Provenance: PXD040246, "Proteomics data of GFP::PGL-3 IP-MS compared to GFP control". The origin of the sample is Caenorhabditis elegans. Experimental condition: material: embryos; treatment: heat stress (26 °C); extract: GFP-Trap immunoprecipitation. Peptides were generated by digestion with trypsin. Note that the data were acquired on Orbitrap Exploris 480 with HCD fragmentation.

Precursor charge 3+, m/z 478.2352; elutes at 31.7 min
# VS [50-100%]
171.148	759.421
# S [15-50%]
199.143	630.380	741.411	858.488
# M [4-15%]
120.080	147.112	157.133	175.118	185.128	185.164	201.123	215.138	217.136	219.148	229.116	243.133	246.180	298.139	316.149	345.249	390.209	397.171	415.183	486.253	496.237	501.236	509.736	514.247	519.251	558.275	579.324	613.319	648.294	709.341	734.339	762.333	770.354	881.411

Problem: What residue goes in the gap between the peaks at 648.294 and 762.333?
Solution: A residue mass of 114.043, that of asparagine (N), matches the observed gap of 114.039.

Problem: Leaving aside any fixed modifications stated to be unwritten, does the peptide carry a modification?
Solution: No, nothing to report.

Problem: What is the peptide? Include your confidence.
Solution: {"LEIDSLNEENTR": "confident, 99%"}

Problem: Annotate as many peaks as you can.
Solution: [(175.118, "y1"), (215.138, "a2"), (243.133, "b2"), (390.209, "y3"), (501.236, "y4-H2O"), (519.251, "y4"), (558.275, "b5"), (648.294, "y5"), (762.333, "y6")]

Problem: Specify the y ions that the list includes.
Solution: y1, y3, y4, y5 and y6.

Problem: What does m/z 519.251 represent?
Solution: Identity of m/z 519.251: y4 - the last 4 residues (ENTR), charge 1+.